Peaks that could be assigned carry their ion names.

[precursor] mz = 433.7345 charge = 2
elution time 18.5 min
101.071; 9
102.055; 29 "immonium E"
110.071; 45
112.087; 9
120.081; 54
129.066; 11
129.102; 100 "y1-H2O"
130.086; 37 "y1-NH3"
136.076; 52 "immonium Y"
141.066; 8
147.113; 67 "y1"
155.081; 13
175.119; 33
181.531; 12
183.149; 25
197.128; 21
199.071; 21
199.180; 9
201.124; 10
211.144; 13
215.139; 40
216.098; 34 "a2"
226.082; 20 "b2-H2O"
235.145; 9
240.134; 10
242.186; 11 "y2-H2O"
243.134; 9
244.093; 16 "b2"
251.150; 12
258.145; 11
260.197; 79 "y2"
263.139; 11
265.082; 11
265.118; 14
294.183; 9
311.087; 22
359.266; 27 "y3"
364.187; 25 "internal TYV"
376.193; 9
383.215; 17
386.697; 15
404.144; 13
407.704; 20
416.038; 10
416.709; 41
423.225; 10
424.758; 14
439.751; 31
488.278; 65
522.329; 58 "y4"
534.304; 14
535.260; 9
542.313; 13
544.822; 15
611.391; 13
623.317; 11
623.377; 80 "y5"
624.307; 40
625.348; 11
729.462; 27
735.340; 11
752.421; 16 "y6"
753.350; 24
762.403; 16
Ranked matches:
1) NETYVLK, 99%
Modifications: none
Calculated monoisotopic mass: 865.4545 Da
Error: -0.1 ppm
Explained intensity: 42%
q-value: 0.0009
Species: Homo sapiens
Residues whose order the peaks leave open: none

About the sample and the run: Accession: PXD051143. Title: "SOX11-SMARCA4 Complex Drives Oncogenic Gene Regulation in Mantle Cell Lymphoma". The sample originates from Homo sapiens. Conditions of this sample: strain: JVM2; material: nuclear protein extract; genotype: BioID2 only (control); treatment: doxycycline 0.1 ug/mL and biotin 50 uM; time: 24 h; extract: streptavidin pull-down of biotinylated proteins. Cleavage enzyme: trypsin. Fragmentation was carried out by HCD, with Orbitrap Fusion Lumos as the instrument.